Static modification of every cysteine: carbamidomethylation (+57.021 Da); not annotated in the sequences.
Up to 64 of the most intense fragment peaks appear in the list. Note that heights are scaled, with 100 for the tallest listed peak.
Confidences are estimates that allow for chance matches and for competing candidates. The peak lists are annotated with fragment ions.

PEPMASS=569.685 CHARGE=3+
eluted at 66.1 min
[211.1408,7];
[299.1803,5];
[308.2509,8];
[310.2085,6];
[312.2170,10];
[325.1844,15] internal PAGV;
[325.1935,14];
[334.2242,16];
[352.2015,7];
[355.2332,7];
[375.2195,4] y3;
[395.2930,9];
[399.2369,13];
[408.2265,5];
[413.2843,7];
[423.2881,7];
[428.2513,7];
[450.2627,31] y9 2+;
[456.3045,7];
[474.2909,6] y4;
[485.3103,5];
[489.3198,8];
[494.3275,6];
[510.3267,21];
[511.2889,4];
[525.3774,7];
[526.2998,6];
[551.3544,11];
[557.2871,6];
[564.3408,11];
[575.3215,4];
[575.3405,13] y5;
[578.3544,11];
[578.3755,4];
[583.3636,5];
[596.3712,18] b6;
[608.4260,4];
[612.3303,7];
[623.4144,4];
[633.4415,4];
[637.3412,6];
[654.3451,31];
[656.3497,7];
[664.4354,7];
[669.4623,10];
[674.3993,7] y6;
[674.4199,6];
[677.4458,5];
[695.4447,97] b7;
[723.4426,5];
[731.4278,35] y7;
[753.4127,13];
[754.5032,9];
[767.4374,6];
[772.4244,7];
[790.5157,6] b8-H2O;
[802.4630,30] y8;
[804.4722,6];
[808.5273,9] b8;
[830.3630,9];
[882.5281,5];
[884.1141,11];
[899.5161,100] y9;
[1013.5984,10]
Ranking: {"IGKSPIVIPAGVTVEVK": "firm"}
Formula: C79H139N19O22
Theoretical neutral mass: 1706.0342 Da
Explained intensity: 47%
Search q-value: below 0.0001
From protein: Large ribosomal subunit protein uL6 (rplF, A5FN06)
Taxon: Flavobacterium johnsoniae

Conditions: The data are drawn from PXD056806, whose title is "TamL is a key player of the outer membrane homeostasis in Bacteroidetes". Sample source (organism): Flavobacterium johnsoniae. Sample conditions: medium: CYE medium. Digestion was done with trypsin. The instrument was timsTOF Pro.